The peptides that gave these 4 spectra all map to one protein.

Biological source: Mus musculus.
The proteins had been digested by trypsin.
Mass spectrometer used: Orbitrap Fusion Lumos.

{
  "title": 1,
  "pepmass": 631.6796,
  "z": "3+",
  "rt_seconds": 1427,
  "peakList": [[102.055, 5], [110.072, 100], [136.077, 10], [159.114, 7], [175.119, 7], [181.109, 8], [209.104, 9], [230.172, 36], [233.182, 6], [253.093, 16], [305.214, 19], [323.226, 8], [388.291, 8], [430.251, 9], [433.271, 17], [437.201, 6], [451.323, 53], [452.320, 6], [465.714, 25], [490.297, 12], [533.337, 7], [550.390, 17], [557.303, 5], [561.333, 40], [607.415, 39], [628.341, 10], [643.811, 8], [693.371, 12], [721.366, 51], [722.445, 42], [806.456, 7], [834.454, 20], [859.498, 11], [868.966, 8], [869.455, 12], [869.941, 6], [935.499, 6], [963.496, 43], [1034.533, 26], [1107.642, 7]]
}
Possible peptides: {"[TMTpro]-QGAC[Carbamidomethyl]LEAHDGVK[TMTpro]": "99%"}
Marked peaks:
451.32 → y1
550.39 → y2
607.42 → y3
722.45 → y4
859.50 → y5
430.25 → y5++
433.27 → b1
490.30 → b2
561.33 → b3
721.37 → b4
834.45 → b5
963.50 → b6
1034.53 → b7
643.81 → b9++
693.37 → y10-H2O++
533.34 → a3
806.46 → a5
935.50 → a6
181.11 → int AH-CO
209.10 → int AH
253.09 → int HD
102.06 → imm(E)
110.07 → imm(H)
305.21 → tag ion

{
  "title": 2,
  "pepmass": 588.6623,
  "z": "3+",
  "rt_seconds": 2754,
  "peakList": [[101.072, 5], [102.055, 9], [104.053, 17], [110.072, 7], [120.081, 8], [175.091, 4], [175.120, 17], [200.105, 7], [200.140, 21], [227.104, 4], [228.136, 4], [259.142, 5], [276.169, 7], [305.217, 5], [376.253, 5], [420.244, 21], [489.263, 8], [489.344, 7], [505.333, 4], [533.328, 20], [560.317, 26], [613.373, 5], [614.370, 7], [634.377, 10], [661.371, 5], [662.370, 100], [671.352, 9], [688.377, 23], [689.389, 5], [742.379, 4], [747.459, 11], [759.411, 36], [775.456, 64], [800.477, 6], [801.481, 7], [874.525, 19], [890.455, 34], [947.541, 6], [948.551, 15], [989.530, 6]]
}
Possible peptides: {"[TMTpro]-DIELVMAQANVTR": "99%"}
Marked peaks:
175.12 → y1
276.17 → y2
560.32 → y5
688.38 → y6
759.41 → y7
890.46 → y8
989.53 → y9
420.24 → b1
533.33 → b2
662.37 → b3
775.46 → b4
874.53 → b5
259.14 → y2-NH3
671.35 → y6-NH3
505.33 → a2
634.38 → a3
747.46 → a4
200.11 → int AQ
101.07 → imm(Q)
102.06 → imm(E)
104.05 → imm(M)
305.22 → tag ion

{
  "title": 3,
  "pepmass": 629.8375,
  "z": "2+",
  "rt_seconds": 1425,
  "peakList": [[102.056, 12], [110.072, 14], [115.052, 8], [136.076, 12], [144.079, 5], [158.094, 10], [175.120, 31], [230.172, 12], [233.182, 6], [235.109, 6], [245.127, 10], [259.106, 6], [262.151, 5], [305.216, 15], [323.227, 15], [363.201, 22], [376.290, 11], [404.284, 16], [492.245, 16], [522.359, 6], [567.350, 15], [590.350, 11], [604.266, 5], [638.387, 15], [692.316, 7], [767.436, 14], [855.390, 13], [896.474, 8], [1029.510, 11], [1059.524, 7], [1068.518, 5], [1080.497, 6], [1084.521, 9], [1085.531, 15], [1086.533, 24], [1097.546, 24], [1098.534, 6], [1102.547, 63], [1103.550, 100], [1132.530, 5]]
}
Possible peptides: {"[TMTpro]-VYAEETSR": "99%"}
Marked peaks:
175.12 → y1
262.15 → y2
363.20 → y3
492.25 → y4
855.39 → y7
404.28 → b1
567.35 → b2
638.39 → b3
767.44 → b4
896.47 → b5
158.09 → y1-NH3
245.13 → y2-NH3
604.27 → y5-NH3
376.29 → a1
102.06 → imm(E)
136.08 → imm(Y)
305.22 → tag ion

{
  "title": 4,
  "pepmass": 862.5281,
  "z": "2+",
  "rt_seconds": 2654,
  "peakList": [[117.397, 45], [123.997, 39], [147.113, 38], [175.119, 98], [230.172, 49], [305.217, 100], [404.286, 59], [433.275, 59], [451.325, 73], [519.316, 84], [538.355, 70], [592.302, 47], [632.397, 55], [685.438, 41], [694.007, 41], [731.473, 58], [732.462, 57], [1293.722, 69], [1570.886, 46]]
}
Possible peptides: {"[TMTpro]-VDLVVEQVSK[TMTpro]": "99%"}
Marked peaks:
451.33 → y1
538.36 → y2
404.29 → b1
519.32 → b2
632.40 → b3
731.47 → b4
305.22 → tag ion

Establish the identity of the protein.
NAC-alpha domain-containing protein 1 (Nacad, Q5SWP3).